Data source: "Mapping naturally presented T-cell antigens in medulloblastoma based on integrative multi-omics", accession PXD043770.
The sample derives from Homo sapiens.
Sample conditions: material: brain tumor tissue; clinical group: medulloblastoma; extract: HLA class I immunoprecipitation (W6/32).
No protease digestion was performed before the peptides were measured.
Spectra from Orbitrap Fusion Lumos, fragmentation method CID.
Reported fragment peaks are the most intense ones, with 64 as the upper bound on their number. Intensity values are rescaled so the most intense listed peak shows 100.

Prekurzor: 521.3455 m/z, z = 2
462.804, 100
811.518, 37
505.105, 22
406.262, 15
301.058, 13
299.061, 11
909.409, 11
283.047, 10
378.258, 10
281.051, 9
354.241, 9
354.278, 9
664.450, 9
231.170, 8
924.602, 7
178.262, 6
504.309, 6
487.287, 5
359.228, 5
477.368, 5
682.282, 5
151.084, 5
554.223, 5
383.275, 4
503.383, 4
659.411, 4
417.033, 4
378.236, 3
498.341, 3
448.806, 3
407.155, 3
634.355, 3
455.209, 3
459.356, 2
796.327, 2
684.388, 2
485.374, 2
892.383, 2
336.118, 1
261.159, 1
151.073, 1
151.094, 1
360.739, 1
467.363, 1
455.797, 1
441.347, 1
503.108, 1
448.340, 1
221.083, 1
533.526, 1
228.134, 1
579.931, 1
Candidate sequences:
1. RLLPALFLV	confident, 98%
Chemical formula: C52H88N12O10 | Bond coverage: 4 of 8 | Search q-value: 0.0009 | Source protein: Apolipoprotein C-II (APOC2, P02655) | Residues: 4-12 | Order not shown by the fragments: R1-L3, P4-L6
What each peak is: 462.804 (b8^2), 811.518 (b7), 406.262 (b7^2), 664.450 (b6), 231.170 (y2), 924.602 (b8), 383.275 (b3), 659.411 (y6), 378.236 (y3), 261.159 (LF internal)